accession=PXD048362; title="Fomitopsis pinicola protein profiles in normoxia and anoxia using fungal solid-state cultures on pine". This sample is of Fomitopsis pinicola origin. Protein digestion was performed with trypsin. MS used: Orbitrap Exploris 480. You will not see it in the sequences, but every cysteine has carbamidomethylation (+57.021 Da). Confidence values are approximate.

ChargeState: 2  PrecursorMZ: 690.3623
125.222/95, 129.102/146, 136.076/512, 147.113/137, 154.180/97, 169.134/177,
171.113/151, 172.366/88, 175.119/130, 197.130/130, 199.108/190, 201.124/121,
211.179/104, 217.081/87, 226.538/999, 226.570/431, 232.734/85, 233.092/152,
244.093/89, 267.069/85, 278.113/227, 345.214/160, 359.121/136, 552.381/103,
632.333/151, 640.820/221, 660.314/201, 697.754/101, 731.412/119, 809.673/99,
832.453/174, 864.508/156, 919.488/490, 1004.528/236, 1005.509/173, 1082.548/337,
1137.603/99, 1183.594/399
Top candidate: VPTYSTVTQLDR (very high, 99%)
Modifications: none | Elemental formula: C60H98N16O21 | Matched intensity: 37% | Backbone bonds with an ion: 8 of 11
Peak identities:
125.222/95 (n/a), 129.102/146 (n/a), 136.076/512 (imm Y), 147.113/137 (n/a), 154.180/97 (n/a), 169.134/177 (a2),
171.113/151 (n/a), 172.366/88 (n/a), 175.119/130 (y1), 197.130/130 (b2), 199.108/190 (n/a), 201.124/121 (n/a),
211.179/104 (n/a), 217.081/87 (n/a), 226.538/999 (n/a), 226.570/431 (n/a), 232.734/85 (n/a), 233.092/152 (n/a),
244.093/89 (n/a), 267.069/85 (n/a), 278.113/227 (n/a), 345.214/160 (n/a), 359.121/136 (n/a), 552.381/103 (n/a),
632.333/151 (y5), 640.820/221 (y11++), 660.314/201 (n/a), 697.754/101 (n/a), 731.412/119 (y6), 809.673/99 (n/a),
832.453/174 (y7), 864.508/156 (n/a), 919.488/490 (y8), 1004.528/236 (n/a), 1005.509/173 (n/a), 1082.548/337 (y9),
1137.603/99 (n/a), 1183.594/399 (y10)